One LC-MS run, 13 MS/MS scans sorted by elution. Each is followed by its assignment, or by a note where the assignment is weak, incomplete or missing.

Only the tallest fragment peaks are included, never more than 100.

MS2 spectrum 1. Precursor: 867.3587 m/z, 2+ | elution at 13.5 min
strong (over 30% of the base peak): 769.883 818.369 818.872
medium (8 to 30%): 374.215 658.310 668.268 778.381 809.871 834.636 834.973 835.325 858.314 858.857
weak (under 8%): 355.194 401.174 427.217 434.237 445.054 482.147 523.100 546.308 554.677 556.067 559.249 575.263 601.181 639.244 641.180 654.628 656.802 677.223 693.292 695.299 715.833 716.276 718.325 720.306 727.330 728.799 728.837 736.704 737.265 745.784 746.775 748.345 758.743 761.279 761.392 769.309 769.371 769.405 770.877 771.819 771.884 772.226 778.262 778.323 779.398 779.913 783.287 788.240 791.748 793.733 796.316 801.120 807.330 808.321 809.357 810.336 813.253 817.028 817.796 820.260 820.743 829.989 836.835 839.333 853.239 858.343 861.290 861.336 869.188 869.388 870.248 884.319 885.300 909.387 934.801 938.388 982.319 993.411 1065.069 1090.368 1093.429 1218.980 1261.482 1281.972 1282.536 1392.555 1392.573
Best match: REDEKS[Phospho]IQS[Phospho]QEPK, high, 99%
Formula: C64H110N20O32P2; Error: -2.4 ppm
Peaks accounted for: 355.194 (y3-H2O), 401.174 (b3), 658.310 (b5), 716.276 (y11-NH3^2+), 727.330 (b6-H3PO4), 737.265 (b11-NH3^2+), 796.316 (y6), 818.369 (parent-H3PO4^2+), 818.872 (parent-H3PO4^2+ isotope), 858.343 (parent-H2O^2+), 938.388 (b7), 1392.573 (b11-H3PO4)

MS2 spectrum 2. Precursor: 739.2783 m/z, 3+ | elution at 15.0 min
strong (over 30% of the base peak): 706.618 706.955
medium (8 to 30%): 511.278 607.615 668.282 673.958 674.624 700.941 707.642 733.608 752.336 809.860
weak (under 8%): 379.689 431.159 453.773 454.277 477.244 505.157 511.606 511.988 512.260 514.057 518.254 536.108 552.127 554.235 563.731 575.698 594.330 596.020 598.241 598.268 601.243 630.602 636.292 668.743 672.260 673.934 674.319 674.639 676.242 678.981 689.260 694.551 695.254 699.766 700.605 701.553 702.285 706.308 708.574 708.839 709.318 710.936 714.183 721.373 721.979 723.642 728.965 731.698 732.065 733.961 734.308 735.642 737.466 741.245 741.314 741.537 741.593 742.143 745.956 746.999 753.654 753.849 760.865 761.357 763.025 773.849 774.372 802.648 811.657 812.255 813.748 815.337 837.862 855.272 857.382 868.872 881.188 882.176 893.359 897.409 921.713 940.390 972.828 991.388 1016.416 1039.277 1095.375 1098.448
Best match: DNSNS[Phospho]DS[Phospho]EGEDRRPAGPPR, medium, 70% or DNS[Phospho]NSDS[Phospho]EGEDRRPAGPPR, very low, 20%
These differ only in where the modification sits.
Peaks accounted for for the leading candidate: 431.159 (b4), 453.773 (y8^2+), 511.278 (y9^2+), 594.330 (y6), 700.941 (y18^3+), 706.618 (parent-H3PO4^3+), 733.608 (parent-NH3^3+), 752.336 (y13^2+), 760.865 (y14-H3PO4^2+), 809.860 (y14^2+), 893.359 (y15^2+), 972.828 (b17^2+)

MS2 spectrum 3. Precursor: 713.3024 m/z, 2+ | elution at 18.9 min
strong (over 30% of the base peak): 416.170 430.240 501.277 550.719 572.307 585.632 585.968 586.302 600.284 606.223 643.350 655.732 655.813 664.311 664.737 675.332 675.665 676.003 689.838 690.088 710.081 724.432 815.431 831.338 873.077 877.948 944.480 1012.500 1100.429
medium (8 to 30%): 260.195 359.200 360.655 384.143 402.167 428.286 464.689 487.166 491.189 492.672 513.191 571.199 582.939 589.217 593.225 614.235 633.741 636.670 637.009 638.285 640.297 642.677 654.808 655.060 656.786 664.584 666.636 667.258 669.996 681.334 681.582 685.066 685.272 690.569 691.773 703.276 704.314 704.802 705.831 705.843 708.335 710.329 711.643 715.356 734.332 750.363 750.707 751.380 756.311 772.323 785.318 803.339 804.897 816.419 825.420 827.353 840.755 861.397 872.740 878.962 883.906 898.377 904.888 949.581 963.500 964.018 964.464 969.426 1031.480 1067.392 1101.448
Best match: GAGS[Phospho]EETAAAAAPSR, high, 99%
Formula: C53H89N18O26P; Error: -2.1 ppm
Peaks accounted for: 359.200 (y3), 384.143 (b5-H3PO4), 430.240 (y4), 501.277 (y5), 513.191 (b6-H3PO4), 572.307 (y6), 600.284 (y13-H3PO4^2+), 614.235 (b7-H3PO4), 643.350 (y7), 664.311 (parent-H3PO4^2+), 685.272 (b8-H3PO4), 704.802 (parent-NH3^2+), 756.311 (b9-H3PO4), 815.431 (y9), 827.353 (b10-H3PO4), 898.377 (b11-H3PO4), 944.480 (y10), 969.426 (b12-H3PO4), 1067.392 (b12)

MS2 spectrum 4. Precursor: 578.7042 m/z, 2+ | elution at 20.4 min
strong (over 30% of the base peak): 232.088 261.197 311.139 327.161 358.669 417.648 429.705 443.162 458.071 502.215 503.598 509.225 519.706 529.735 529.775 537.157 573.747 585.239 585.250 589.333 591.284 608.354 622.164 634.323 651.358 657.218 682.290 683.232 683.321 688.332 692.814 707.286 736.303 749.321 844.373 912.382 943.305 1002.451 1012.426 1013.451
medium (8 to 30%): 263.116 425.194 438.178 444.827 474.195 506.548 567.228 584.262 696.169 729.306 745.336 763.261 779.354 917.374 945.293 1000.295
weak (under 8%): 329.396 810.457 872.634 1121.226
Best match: AAAGAC[Carbamidomethyl]T[Phospho]PPC[Carbamidomethyl]T, fairly high, 90%
Formula: C42H70N13O19PS2; Error: -13.1 ppm
Peaks accounted for: 474.195 (y4), 502.215 (b6), 585.250 (b7-H3PO4), 682.290 (b8-H3PO4), 683.232 (b7), 779.354 (b9-H3PO4), 943.305 (y8)

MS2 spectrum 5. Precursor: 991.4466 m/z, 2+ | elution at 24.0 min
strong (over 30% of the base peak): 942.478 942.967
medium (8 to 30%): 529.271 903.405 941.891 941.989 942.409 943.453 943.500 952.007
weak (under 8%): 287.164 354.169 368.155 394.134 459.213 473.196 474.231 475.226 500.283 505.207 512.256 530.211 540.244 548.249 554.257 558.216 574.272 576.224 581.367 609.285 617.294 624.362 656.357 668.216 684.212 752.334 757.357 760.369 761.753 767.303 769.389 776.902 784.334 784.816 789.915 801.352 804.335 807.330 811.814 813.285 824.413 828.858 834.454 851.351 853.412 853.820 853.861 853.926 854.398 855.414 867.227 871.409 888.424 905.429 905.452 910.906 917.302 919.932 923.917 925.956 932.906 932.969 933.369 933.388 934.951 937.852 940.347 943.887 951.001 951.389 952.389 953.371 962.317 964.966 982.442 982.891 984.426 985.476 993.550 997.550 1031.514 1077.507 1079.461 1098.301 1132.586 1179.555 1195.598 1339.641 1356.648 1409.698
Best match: SGSSQELDVKPSAS[Phospho]PQER, fairly high, 85% or SGSSQELDVKPS[Phospho]ASPQER, very low, 5%
These differ only in where the modification sits.
Formula: C77H129N24O35P; Error: -0.2 ppm
Peaks accounted for for the leading candidate: 529.271 (y4), 540.244 (y9^2+), 558.216 (b6-H2O), 576.224 (b6), 767.303 (y6), 804.335 (b8), 853.412 (y8-H3PO4), 903.405 (b9), 910.906 (y16-NH3^2+), 933.388 (y8-H2O), 951.389 (y8), 952.389 (y8 isotope), 982.442 (parent-H2O^2+), 1195.598 (y11-H3PO4)

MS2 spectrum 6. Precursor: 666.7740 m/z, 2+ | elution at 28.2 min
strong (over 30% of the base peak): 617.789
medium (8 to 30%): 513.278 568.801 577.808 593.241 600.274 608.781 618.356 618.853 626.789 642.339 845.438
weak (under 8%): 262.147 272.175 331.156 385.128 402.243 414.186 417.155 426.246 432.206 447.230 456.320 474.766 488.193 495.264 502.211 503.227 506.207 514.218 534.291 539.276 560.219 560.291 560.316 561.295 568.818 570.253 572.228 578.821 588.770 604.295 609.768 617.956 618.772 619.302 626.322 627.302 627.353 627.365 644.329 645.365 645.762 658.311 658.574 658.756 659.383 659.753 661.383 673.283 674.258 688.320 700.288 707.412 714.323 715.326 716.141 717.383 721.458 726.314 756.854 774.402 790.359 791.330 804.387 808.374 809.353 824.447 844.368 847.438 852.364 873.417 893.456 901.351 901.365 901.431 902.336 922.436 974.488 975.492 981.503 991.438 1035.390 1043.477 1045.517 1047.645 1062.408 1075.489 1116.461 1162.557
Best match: S[Phospho]RSLS[Phospho]PIC[Carbamidomethyl]PR, medium, 65% or SRS[Phospho]LS[Phospho]PIC[Carbamidomethyl]PR, very low, 35%
These differ only in where the modification sits.
Peaks accounted for for the leading candidate: 272.175 (y2), 426.246 (b4-H3PO4), 432.206 (y3), 506.207 (b4-H2O), 534.291 (y9-H3PO4^2+), 593.241 (b5-H3PO4), 617.789 (parent-H3PO4^2+), 642.339 (y5), 791.330 (y6-H2O), 809.353 (y6), 824.447 (y7-H3PO4), 901.365 (b7), 922.436 (y7), 991.438 (y8-H2O)

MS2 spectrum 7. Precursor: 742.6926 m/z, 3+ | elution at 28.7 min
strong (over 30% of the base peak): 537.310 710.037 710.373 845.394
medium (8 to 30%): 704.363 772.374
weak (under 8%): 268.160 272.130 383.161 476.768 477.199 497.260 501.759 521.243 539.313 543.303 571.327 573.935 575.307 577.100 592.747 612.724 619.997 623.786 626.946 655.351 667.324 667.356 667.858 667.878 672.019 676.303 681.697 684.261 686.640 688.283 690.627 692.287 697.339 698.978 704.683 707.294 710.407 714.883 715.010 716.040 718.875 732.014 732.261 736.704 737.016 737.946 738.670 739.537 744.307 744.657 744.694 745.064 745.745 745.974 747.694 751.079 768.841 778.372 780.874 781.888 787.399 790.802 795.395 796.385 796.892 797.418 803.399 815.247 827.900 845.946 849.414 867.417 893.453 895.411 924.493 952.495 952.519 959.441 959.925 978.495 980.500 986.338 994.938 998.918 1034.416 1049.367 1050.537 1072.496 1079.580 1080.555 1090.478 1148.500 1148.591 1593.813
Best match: DRPVSQPSLVGS[Phospho]KEEPPPAR, high, 99%
Formula: C92H153N28O34P; Error: -12.7 ppm
Peaks accounted for: 272.130 (b2), 537.310 (y5), 623.786 (y11^2+), 667.356 (b13-H3PO4^2+), 710.037 (parent-H3PO4^3+), 710.373 (parent-H3PO4^3+ isotope), 736.704 (parent-H2O^3+), 737.016 (parent-NH3^3+), 772.374 (y14^2+), 778.372 (y7-NH3), 780.874 (b14^2+), 787.399 (y15-H3PO4^2+), 795.395 (y7), 827.900 (y15-NH3^2+), 845.394 (b15^2+), 849.414 (b8-H2O), 867.417 (b8), 893.453 (b17-H3PO4^2+), 952.519 (a9), 980.500 (b9), 1072.496 (y9-H2O), 1079.580 (b10), 1090.478 (y9), 1148.591 (y11-H3PO4)

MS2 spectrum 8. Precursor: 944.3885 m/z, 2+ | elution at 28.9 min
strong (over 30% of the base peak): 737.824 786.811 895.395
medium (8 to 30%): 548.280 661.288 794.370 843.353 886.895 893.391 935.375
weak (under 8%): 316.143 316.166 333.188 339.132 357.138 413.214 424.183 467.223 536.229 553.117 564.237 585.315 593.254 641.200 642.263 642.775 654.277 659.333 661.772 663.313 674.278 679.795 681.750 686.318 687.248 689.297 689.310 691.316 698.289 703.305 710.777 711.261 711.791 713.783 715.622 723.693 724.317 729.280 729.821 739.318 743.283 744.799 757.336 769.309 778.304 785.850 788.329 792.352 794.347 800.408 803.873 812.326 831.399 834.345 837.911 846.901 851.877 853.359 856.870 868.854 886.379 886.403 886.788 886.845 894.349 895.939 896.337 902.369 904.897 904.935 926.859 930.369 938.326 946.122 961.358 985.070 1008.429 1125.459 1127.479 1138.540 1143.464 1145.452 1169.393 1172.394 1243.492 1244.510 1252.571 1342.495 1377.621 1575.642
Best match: SDLPGS[Phospho]DKDTEDGSAWK, high, 99%
Formula: C75H115N20O35P; Error: +2.8 ppm
Peaks accounted for: 316.166 (y2-NH3), 333.188 (y2), 548.280 (y5), 564.237 (b11-H3PO4^2+), 654.277 (b7-H3PO4), 663.313 (y6), 689.297 (y13-H3PO4^2+), 729.280 (y13-H2O^2+), 737.824 (y14-H3PO4^2+), 778.304 (b15^2+), 786.811 (y14^2+), 792.352 (y7), 794.370 (y15-H3PO4^2+), 834.345 (y15-H2O^2+), 843.353 (y15^2+), 851.877 (y16-H3PO4^2+), 893.391 (y8), 895.395 (parent-H3PO4^2+), 935.375 (parent-H2O^2+), 1008.429 (y9), 1127.479 (b11-H3PO4)

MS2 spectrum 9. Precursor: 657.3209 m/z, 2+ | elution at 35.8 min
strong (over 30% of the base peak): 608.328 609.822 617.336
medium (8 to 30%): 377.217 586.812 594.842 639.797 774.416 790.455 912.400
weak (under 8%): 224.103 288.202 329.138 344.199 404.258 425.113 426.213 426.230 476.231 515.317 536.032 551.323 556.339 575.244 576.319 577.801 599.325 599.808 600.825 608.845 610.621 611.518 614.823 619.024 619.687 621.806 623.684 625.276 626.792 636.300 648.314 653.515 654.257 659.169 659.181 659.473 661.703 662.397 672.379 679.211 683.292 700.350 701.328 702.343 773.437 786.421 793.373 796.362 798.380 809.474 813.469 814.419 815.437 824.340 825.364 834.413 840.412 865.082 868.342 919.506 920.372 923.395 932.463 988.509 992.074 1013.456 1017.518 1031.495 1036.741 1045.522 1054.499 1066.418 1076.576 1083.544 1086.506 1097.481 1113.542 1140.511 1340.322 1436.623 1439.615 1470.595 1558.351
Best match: ARS[Phospho]EQFINLR, high, 99%
Formula: C53H89N18O19P; Error: -1.3 ppm
Peaks accounted for: 288.202 (y2), 426.213 (b4-H3PO4), 608.328 (parent-H3PO4^2+), 621.806 (y9^2+), 648.314 (parent-H2O^2+), 662.397 (y5), 701.328 (b6-H3PO4), 773.437 (y6-NH3), 790.455 (y6), 814.419 (b7-H3PO4), 912.400 (b7), 919.506 (y7), 988.509 (y8-H3PO4), 1086.506 (y8)

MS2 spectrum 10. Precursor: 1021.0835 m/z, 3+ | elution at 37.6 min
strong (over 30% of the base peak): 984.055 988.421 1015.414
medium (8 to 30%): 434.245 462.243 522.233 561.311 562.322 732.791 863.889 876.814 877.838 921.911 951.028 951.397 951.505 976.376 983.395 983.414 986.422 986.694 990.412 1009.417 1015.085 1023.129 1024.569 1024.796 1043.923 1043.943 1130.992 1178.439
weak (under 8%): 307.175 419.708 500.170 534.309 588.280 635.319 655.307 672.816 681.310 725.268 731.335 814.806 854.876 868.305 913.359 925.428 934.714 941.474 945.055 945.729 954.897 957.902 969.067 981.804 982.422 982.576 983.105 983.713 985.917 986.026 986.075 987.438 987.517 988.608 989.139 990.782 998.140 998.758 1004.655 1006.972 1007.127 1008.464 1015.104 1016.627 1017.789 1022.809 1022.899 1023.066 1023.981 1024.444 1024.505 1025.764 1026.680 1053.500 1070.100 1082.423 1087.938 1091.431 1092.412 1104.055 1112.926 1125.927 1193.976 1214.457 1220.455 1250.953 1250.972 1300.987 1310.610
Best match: IPNHVFEIDEDC[Carbamidomethyl]EKDEDS[Phospho]SSLC[Carbamidomethyl]SQK, very low, 30% or IPNHVFEIDEDC[Carbamidomethyl]EKDEDSSS[Phospho]LC[Carbamidomethyl]SQK, very low, 30% or IPNHVFEIDEDC[Carbamidomethyl]EKDEDSS[Phospho]SLC[Carbamidomethyl]SQK, very low, 30%
These differ only in where the modification sits.
Peaks accounted for for the leading candidate: 307.175 (b3-H2O), 462.243 (b4), 522.233 (y4), 561.311 (b5), 635.319 (y5), 655.307 (b11^2+), 854.876 (b14-H2O^2+), 863.889 (b14^2+), 868.305 (y14-NH3^2+), 876.814 (y14^2+), 976.376 (y8), 983.395 (y24^3+), 985.917 (b16^2+), 988.421 (parent-H3PO4^3+), 1015.085 (parent-H2O^3+), 1015.414 (parent-NH3^3+), 1112.926 (y18^2+), 1220.455 (y10), 1250.972 (y20^2+)

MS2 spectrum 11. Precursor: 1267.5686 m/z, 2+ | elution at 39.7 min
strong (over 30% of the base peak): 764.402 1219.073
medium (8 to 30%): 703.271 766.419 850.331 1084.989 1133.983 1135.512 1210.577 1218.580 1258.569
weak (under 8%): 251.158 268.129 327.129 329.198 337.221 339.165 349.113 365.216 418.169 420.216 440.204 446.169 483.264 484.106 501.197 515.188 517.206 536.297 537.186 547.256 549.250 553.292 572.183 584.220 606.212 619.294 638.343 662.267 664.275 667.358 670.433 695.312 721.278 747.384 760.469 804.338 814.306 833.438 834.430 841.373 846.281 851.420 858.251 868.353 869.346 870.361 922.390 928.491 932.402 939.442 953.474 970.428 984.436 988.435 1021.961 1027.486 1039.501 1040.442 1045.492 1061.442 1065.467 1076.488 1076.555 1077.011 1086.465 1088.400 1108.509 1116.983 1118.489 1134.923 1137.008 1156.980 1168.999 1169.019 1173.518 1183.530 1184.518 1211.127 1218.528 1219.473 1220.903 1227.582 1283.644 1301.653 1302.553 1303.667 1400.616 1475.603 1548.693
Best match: APVPSTC[Carbamidomethyl]SSTFPEELS[Phospho]PPSHQAK, high, 99%
Formula: C106H165N28O40PS; Error: +1.2 ppm
Peaks accounted for: 337.221 (a4), 349.113 (int STC[Carbamidomethyl]), 365.216 (b4), 446.169 (int PSTC[Carbamidomethyl]), 483.264 (y4), 547.256 (int PPSHQ), 553.292 (b6), 667.358 (y6), 695.312 (b7-H2O), 747.384 (y7-NH3), 764.402 (y7), 833.438 (y8-H3PO4), 970.428 (b10-H2O), 988.435 (b10), 1084.989 (y20-H3PO4^2+), 1133.983 (y20^2+), 1135.512 (b11), 1173.518 (y10), 1183.530 (y21^2+), 1218.580 (parent-H3PO4^2+), 1219.073 (parent-H3PO4^2+ isotope), 1258.569 (parent-H2O^2+), 1301.653 (y12-H3PO4), 1302.553 (y11)

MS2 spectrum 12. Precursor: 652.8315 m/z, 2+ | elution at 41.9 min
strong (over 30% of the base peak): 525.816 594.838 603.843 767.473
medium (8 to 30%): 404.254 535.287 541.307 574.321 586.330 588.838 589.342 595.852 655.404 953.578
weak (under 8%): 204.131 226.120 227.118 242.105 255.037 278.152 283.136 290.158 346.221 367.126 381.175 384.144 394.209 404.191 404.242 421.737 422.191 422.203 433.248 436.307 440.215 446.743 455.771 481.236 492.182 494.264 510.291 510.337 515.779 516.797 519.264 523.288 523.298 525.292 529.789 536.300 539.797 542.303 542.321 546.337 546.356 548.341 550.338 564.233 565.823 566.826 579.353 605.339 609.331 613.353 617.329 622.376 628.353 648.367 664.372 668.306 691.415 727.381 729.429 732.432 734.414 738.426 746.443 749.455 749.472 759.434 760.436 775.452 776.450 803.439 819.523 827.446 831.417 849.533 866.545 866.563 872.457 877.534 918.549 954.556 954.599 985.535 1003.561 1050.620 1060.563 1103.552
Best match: S[Phospho]SPSVLIHSLGK, medium, 65% or SS[Phospho]PSVLIHSLGK, very low, 30%
These differ only in where the modification sits.
Peaks accounted for for the leading candidate: 204.131 (y2), 255.037 (b2), 404.254 (y4), 440.215 (b5-H3PO4), 523.298 (y5-H2O), 525.816 (y10^2+), 541.307 (y5), 603.843 (parent-H3PO4^2+), 749.472 (y7-H2O), 767.473 (y7), 803.439 (b8-H3PO4), 866.545 (y8), 953.578 (y9), 1003.561 (b10-H3PO4), 1050.620 (y10), 1060.563 (b11-H3PO4)

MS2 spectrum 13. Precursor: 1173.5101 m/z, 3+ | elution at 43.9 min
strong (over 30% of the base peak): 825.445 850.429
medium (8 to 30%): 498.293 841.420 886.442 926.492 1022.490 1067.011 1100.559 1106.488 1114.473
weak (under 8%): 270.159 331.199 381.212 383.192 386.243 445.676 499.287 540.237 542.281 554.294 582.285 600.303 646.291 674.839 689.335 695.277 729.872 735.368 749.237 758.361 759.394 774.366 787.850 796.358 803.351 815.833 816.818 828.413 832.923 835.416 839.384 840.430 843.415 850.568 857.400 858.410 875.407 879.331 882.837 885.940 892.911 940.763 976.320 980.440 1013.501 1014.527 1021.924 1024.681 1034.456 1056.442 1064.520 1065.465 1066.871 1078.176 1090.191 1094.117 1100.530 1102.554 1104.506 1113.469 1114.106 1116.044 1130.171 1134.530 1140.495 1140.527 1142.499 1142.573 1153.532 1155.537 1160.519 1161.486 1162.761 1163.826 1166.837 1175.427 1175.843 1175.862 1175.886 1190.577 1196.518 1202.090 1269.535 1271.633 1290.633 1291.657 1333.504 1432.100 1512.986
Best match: VGIVEPSSATS[Phospho]GDS[Phospho]DDAAPSGSGTLSSTPPSASPAAK, very low, 10% or VGIVEPS[Phospho]SATS[Phospho]GDSDDAAPSGSGTLSSTPPSASPAAK, very low, 10% or VGIVEPS[Phospho]S[Phospho]ATSGDSDDAAPSGSGTLSSTPPSASPAAK, very low, 10% or VGIVEPSS[Phospho]ATS[Phospho]GDSDDAAPSGSGTLSSTPPSASPAAK, very low, 10%
These differ only in where the modification sits.
Peaks accounted for for the leading candidate: 383.192 (int STPP), 386.243 (y4), 498.293 (b5), 729.872 (y16^2+), 825.445 (y9), 841.420 (y19-H2O^2+), 850.429 (y19^2+), 885.940 (y20^2+), 886.442 (y20^2+ isotope), 926.492 (y10), 1100.559 (y12)

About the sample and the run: Organism(s): Homo sapiens. Proteogenomic study of adenocarcinoma of the esophagogastric junction (AEG), profiling the proteome and phosphoproteome of tumor tissues and paired normal adjacent tissues from 103 untreated patients. Tumor versus normal differences and proteomic subtypes of tumors were examined. Digestion was done with trypsin. Instrument | autoflex.